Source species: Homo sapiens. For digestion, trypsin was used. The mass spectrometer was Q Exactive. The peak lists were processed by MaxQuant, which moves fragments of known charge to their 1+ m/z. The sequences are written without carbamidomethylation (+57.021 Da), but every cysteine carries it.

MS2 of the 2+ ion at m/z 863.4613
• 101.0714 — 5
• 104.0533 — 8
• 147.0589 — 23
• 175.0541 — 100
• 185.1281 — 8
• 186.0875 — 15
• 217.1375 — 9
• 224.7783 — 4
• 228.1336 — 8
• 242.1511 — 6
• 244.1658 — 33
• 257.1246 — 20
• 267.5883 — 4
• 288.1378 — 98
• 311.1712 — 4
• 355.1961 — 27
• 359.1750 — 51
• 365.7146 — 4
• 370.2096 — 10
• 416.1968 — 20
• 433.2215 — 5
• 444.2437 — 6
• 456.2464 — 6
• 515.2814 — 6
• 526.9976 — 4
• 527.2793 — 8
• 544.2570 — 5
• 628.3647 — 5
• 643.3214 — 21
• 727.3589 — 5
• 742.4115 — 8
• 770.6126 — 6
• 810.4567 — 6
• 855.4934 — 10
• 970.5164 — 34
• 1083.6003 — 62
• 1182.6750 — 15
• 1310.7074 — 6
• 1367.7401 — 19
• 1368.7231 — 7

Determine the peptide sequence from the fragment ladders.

The precursor, m/z 863.4613 with charge state 2+, has neutral mass 1724.908 Da.

We read the y series from the C-terminus, starting from water plus a proton (19.018):
y2 244.1658: +225.1480 = a mass that would fit K + P
y4 444.2437: +200.0779 = a mass that would fit A + E
y5 515.2814: +71.0377 = A
y6 628.3647: +113.0833 = L/I
y7 742.4115: +114.0468 = N
y8 855.4934: +113.0819 = L/I
y9 970.5164: +115.0230 = D
y10 1083.6003: +113.0839 = L/I
y11 1182.6750: +99.0747 = V
y13 1367.7401: +185.0651 = a mass that would fit A + N, or G + Q
Delta mass, final y ion to intact peptide (MH+): 358.18 = a gap of unknown composition

Stepping through the b ions from the N-terminus, beginning from a proton (1.007):
b 175.0541: +174.0468 = a mass that would fit S + S
b 288.1378: +113.0837 = L/I
b 359.1750: +71.0372 = A
b 416.1968: +57.0218 = G
b 544.2570: +128.0602 = Q
b 643.3214: +99.0644 = V

Putting the steps together: {174.0468}LAGQVLDLNLA{200.0779}{225.1480}. This is not a full sequence. Mass does not tell L from I, so L stands for either.

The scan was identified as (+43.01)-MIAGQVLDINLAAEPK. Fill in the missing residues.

(+43.01)-M accounts for the 174.0468 gap (calc. 174.046).
AE accounts for the 200.0779 gap (calc. 200.080).
PK accounts for the 225.1480 gap (calc. 225.148).
Total: 1724.913 Da calculated, 1724.908 Da from the precursor.

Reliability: probable, 90%
Fragment annotation: {"244.1658": "y(2)", "444.2437": "y(4)", "515.2814": "y(5)", "628.3647": "y(6)", "742.4115": "y(7)", "855.4934": "y(8)", "970.5164": "y(9)", "1083.6003": "y(10)", "1182.6750": "y(11)", "1367.7401": "y(13)", "175.0541": "b(1)", "288.1378": "b(2)", "359.1750": "b(3)", "416.1968": "b(4)", "544.2570": "b(5)", "643.3214": "b(6)", "355.1961": "y(3)-H2O", "147.0589": "a(1)", "185.1281": "int(IA)", "186.0875": "int(GQ)", "228.1336": "int(QV)", "242.1511": "int(IAG)", "257.1246": "int(AGQ)", "370.2096": "int(IAGQ)", "456.2464": "int(QVLD)", "101.0714": "immonium Q", "104.0533": "immonium M"}